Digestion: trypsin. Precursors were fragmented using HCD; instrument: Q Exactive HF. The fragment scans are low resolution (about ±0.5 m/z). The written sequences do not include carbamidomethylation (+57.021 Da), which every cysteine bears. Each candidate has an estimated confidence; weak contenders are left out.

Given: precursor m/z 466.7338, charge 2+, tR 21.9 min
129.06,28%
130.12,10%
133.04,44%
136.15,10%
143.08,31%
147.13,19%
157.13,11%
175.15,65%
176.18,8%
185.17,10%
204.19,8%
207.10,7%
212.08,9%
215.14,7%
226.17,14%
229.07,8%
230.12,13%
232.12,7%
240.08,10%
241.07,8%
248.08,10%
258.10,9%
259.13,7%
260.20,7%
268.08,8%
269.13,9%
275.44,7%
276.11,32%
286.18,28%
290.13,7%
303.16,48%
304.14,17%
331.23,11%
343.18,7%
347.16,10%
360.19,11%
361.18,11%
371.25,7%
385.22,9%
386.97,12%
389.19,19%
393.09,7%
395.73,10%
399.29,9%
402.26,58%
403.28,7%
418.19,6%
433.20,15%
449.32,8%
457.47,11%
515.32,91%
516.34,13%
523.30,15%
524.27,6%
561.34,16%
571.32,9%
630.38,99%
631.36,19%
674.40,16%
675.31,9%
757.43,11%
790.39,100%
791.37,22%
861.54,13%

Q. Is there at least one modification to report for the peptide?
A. No, nothing to report.

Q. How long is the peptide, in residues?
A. Number of residues: 8.

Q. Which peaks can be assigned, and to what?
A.
m/z 143.08: b2
m/z 157.13: y1-H2O
m/z 175.15: y1
m/z 286.18: y2-NH3
m/z 303.16: y2 or b3
m/z 385.22: y3-NH3
m/z 395.73: y6²⁺
m/z 402.26: y3
m/z 403.28: y3 M+1
m/z 418.19: b4
m/z 515.32: y4
m/z 516.34: y4 M+1
m/z 630.38: y5
m/z 631.36: y5 M+1
m/z 790.39: y6
m/z 791.37: y6 M+1
m/z 861.54: y7

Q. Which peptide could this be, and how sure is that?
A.
1) AACDLVQR - 99%